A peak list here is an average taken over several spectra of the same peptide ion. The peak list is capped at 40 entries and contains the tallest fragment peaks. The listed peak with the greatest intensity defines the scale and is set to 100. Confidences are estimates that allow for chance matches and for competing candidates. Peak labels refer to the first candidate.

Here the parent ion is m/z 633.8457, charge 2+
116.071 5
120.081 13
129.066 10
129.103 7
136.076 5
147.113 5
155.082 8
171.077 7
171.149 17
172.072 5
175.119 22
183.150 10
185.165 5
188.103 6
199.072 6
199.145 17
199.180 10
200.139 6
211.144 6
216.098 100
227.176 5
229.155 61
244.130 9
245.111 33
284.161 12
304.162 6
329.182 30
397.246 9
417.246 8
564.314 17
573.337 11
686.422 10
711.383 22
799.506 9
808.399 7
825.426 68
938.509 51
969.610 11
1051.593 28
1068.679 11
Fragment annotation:
216.098 → b2
825.426 → y6
938.509 → y7
329.182 → b3
1051.593 → y8
175.119 → y1
711.383 → y5
564.314 → y4
120.081 → immonium F
199.180 → internal LL-CO
417.246 → y3
808.399 → y6-NH3
199.072 → b2-NH3
304.162 → y2
188.103 → a2
227.176 → internal LL
What it could be: {"TNLLNFFLER": "very strong, 99%"}
Formula: C59H91N15O16
Bond coverage: 8 of 9
Order taken from the database: T1-N2

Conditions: organism=Escherichia coli. The spectra were recorded with HCD fragmentation.